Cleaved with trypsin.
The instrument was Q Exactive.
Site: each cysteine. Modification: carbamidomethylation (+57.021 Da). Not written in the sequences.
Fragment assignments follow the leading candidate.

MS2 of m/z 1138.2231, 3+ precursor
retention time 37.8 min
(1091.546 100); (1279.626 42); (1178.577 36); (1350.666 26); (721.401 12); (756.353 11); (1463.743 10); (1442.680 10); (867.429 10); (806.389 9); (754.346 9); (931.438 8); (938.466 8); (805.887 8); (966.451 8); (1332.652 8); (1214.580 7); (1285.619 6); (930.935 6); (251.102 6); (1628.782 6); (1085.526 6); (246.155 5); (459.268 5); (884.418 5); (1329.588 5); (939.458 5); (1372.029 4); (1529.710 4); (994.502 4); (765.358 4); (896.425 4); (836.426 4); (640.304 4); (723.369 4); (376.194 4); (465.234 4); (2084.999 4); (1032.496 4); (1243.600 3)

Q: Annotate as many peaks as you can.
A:
246.155,y2
251.102,b2
459.268,y4
465.234,b4
721.401,y6
723.369,y14-H2O 2+
756.353,b14-H2O 2+
765.358,b14 2+
805.887,b15-H2O 2+
806.389,b15-H2O 2+ isotope
836.426,y7
884.418,b8
896.425,b16 2+
930.935,b17-H2O 2+
931.438,b17-H2O 2+ isotope
966.451,b18-H2O 2+
994.502,y9
1091.546,y10
1178.577,y11
1279.626,y12
1329.588,b12
1332.652,y13-H2O
1350.666,y13
1442.680,b13
1463.743,y14
1529.710,b14
1628.782,b15

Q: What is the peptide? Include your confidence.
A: SYITGYQASKDDISVYSALATSPSADYVNVAR
How sure: very high, 99%

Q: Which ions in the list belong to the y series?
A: y2, y4, y6, y7, y9, y10, y11, y12, y13 and y14.